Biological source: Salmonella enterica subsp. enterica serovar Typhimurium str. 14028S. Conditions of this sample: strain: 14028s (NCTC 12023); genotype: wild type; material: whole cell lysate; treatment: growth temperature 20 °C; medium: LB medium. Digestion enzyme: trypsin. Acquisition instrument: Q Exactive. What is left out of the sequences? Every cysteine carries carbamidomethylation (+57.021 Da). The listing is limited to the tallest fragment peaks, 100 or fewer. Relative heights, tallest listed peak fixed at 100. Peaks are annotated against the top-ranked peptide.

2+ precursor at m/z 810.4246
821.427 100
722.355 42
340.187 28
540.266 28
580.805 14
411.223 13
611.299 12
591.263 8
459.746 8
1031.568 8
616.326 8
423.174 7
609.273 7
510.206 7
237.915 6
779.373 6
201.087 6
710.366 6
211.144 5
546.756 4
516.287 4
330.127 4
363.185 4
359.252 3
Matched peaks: 423.174 (b4); 510.206 (b5); 609.273 (b6); 722.355 (b7); 821.427 (b8); 411.223 (b8^2); 459.746 (b9^2); 1031.568 (b10); 516.287 (b10^2); 580.805 (b11^2); 616.326 (b12^2); 591.263 (b6-H2O); 201.087 (int. EA); 211.144 (int. PI); 330.127 (int. EAE); 340.187 (int. PIE); 540.266 (int. PIEAE)
Putative peptide: [Carbamyl]-GNHASVIVPIEAEAVA
Conf.: leaning
Also possible: none
Neutral mass: 1618.835 Da